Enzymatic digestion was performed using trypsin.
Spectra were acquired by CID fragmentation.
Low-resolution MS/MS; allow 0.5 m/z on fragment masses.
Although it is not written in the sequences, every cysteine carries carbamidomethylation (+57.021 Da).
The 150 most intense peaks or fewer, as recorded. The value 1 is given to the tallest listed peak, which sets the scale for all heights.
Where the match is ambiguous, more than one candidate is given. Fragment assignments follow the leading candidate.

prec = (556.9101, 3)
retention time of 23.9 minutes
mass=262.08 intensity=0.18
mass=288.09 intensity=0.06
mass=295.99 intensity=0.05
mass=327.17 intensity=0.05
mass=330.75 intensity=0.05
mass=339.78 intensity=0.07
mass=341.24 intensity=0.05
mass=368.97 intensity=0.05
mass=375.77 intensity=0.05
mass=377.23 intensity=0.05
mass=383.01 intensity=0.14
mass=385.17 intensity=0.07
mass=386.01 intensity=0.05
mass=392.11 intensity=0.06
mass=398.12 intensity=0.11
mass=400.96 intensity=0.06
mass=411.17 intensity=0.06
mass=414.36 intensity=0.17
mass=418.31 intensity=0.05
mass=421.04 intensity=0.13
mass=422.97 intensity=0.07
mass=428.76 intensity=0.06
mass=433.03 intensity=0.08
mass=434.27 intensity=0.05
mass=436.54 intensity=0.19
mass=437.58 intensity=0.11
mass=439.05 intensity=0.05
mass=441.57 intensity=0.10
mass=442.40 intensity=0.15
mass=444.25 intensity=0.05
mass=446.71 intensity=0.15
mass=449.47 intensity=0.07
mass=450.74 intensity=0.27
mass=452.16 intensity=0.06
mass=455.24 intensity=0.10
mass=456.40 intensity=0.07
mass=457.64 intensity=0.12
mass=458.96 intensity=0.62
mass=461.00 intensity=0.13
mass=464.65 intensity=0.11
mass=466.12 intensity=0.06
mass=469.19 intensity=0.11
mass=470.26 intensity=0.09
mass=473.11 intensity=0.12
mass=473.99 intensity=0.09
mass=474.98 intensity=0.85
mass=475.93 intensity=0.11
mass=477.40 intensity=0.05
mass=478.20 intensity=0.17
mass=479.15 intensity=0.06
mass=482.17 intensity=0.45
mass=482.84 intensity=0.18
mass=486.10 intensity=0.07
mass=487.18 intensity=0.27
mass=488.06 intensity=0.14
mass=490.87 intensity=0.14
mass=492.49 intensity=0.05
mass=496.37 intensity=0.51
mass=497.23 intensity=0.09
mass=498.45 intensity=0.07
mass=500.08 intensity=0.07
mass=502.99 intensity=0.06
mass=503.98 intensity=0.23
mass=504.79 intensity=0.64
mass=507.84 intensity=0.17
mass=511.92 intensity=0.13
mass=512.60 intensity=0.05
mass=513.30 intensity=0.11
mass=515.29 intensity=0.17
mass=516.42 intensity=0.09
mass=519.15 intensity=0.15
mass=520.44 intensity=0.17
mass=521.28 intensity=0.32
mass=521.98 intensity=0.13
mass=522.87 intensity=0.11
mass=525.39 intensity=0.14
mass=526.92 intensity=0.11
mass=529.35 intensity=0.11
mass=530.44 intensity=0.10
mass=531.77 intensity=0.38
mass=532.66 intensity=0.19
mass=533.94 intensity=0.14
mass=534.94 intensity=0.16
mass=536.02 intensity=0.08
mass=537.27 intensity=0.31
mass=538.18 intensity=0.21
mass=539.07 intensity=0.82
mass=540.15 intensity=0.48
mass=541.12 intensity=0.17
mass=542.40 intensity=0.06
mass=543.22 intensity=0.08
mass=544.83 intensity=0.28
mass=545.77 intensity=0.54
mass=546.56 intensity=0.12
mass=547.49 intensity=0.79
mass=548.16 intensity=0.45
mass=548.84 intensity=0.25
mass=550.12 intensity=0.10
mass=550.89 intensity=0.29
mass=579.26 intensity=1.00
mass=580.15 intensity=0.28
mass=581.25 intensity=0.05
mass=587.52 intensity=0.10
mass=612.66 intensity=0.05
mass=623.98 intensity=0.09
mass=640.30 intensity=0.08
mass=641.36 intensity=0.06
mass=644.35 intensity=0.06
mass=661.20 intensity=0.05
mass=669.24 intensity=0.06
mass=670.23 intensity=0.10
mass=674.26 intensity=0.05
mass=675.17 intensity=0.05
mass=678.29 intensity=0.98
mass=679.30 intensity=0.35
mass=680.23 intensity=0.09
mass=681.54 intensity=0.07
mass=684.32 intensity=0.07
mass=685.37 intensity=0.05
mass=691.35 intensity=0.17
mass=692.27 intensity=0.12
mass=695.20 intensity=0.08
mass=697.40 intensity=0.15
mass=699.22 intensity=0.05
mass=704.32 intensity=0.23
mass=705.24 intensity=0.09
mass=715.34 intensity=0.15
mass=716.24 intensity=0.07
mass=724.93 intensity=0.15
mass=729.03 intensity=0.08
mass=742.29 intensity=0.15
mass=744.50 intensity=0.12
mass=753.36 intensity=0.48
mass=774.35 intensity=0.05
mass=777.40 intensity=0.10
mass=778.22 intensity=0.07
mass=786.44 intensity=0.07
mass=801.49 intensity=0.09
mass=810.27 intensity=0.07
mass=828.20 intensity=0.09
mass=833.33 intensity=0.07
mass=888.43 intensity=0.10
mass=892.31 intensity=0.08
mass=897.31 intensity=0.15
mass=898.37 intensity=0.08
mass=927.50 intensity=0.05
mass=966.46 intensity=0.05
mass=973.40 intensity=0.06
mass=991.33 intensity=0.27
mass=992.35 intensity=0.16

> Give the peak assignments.
ion	m/z
y2	262.08
y3	377.23
y4	478.20
y5	579.26
y6	678.29
y7	777.40
y8^2	469.19
y9^2	526.92
y13^2	724.93
y14^2	753.36
b8	892.31
b8^2	446.71
b9	991.33
b9^2	496.37
b10^2	545.77
b13^2	704.32
y4 isotope	479.15
y5 isotope	580.15
y6 isotope	679.30
b9 isotope	992.35

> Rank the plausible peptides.
YGSAHTDCVVTTDDK (secure)